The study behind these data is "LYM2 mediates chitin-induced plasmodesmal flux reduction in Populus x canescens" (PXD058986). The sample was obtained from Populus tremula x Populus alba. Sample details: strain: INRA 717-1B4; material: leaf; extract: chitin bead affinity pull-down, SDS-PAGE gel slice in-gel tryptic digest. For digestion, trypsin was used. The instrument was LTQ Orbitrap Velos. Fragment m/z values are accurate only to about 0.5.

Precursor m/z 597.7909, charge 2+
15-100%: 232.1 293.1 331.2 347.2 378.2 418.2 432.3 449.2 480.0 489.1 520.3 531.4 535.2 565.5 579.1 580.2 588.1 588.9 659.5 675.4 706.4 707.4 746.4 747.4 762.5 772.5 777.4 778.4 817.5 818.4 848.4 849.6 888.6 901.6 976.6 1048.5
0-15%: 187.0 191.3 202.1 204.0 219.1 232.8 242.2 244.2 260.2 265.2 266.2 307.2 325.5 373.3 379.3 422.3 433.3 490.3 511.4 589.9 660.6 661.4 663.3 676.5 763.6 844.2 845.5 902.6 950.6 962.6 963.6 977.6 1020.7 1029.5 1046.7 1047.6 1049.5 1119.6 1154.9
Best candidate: AFQAAWAAAC(cam)K, very high
Elemental formula: C54H79N15O14S
Precursor mass error: +1.7 ppm
Explained intensity: 55%
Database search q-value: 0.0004
Precursor neutral mass: 1193.567 Da
Order not fixed by the main ion series: A1-F2
Assignments:
* 307.2 = y2
* 378.2 = y3
* 449.2 = y4
* 520.3 = y5
* 706.4 = y6
* 777.4 = y7
* 848.4 = y8
* 976.6 = y9
* 489.1 = y9^2
* 219.1 = b2
* 347.2 = b3
* 418.2 = b4
* 675.4 = b6
* 746.4 = b7
* 817.5 = b8
* 888.6 = b9
* 1048.5 = b10
* 191.3 = a2
* 379.3 = y3+i
* 676.5 = b6+i
* 707.4 = y6+i
* 747.4 = b7+i
* 778.4 = y7+i
* 818.4 = b8+i
* 849.6 = y8+i
* 977.6 = y9+i
* 1049.5 = b10+i